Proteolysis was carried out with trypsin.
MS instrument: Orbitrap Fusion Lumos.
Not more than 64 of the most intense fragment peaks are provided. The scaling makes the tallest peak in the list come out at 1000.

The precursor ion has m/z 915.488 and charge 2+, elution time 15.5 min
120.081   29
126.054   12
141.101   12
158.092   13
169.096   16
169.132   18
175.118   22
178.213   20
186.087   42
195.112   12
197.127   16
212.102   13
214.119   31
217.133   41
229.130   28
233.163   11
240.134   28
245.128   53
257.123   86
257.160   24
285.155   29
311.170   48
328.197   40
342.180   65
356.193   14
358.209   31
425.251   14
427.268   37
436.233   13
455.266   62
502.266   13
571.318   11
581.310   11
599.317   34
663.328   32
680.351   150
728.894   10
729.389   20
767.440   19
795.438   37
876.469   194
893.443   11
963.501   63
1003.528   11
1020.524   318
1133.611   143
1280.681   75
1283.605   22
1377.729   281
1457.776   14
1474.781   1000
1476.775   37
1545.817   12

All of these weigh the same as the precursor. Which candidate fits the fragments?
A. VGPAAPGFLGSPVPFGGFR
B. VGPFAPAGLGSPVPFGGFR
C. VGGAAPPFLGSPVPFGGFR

C fits best. Series b and y, matched ions: 8 for A, 7 for B and 14 for C.

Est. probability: 0.99
What each peak is: 175.12 y1 +R; 436.23 y4 +GGF; 680.35 y6 +PF; 876.47 y8 +PV; 963.50 y9 +S; 1020.52 y10 +G; 1133.61 y11 +L; 1280.68 y12 +F; 1377.73 y13 +P; 1474.78 y14 +P; 1545.82 y15 +A; 214.12 b3 +VGG; 285.16 b4 +A; 356.19 b5 +A; 158.09 y1-NH3; 663.33 y6-NH3; 728.89 y14-H2O²⁺; 729.39 y14-NH3²⁺; 257.16 a4; 328.20 a5; 141.10 internal AP-CO; 169.10 internal AP; 169.13 internal PV-CO; 186.09 internal GGA; 195.11 internal PP; 197.13 internal PV; 217.13 internal PF-CO; 240.13 internal AAP; 245.13 internal PF; 257.12 internal GGAA; 342.18 internal PPF; 358.21 internal PFL; 455.27 internal PPFL; 502.27 internal PFLGS; 599.32 internal PPFLGS; 120.08 Imm-F